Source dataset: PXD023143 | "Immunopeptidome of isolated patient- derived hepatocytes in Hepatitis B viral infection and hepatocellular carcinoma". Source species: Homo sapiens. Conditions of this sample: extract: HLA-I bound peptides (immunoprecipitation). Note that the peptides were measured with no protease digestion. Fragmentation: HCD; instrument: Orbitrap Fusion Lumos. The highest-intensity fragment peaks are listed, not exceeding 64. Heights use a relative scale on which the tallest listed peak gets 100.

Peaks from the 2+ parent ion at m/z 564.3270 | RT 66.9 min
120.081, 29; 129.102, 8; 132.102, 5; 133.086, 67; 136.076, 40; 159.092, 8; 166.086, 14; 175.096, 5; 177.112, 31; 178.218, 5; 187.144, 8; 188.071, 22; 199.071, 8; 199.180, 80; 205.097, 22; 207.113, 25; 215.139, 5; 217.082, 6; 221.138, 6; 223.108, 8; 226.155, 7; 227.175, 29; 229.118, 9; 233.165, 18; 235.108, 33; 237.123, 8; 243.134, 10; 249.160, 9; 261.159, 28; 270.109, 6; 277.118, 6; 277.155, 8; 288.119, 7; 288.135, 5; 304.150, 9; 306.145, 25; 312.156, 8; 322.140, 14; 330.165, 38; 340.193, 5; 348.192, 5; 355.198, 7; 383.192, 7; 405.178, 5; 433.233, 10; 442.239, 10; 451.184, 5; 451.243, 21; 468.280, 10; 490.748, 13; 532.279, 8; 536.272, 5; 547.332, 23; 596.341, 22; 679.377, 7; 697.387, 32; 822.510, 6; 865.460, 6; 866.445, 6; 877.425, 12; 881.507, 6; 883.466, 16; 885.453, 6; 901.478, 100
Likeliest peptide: ILPKELQTW [very likely, 90%]
PTMs: none | Formula: C54H86N12O14 | Monoisotopic mass: 1126.6386 Da | Error: +0.7 ppm | Matched intensity: 38% | Backbone bonds with an ion: 3 of 8 | Protein's organism: Homo sapiens
Fragment matches:
120.081, 29 = ?; 129.102, 8 = ?; 132.102, 5 = ?; 133.086, 67 = ?; 136.076, 40 = ?; 159.092, 8 = immonium W; 166.086, 14 = ?; 175.096, 5 = ?; 177.112, 31 = ?; 178.218, 5 = ?; 187.144, 8 = ?; 188.071, 22 = ?; 199.071, 8 = ?; 199.180, 80 = a2; 205.097, 22 = y1; 207.113, 25 = ?; 215.139, 5 = ?; 217.082, 6 = ?; 221.138, 6 = ?; 223.108, 8 = ?; 226.155, 7 = ?; 227.175, 29 = b2; 229.118, 9 = ?; 233.165, 18 = ?; 235.108, 33 = ?; 237.123, 8 = ?; 243.134, 10 = ?; 249.160, 9 = ?; 261.159, 28 = ?; 270.109, 6 = ?; 277.118, 6 = ?; 277.155, 8 = ?; 288.119, 7 = ?; 288.135, 5 = y2-H2O; 304.150, 9 = ?; 306.145, 25 = y2; 312.156, 8 = ?; 322.140, 14 = ?; 330.165, 38 = ?; 340.193, 5 = ?; 348.192, 5 = ?; 355.198, 7 = internal-PKE; 383.192, 7 = ?; 405.178, 5 = ?; 433.233, 10 = ?; 442.239, 10 = y7-H2O^2; 451.184, 5 = ?; 451.243, 21 = y7^2; 468.280, 10 = internal-LPKE; 490.748, 13 = ?; 532.279, 8 = ?; 536.272, 5 = ?; 547.332, 23 = ?; 596.341, 22 = internal-PKELQ; 679.377, 7 = ?; 697.387, 32 = internal-PKELQT; 822.510, 6 = b7; 865.460, 6 = ?; 866.445, 6 = ?; 877.425, 12 = ?; 881.507, 6 = ?; 883.466, 16 = y7-H2O; 885.453, 6 = ?; 901.478, 100 = y7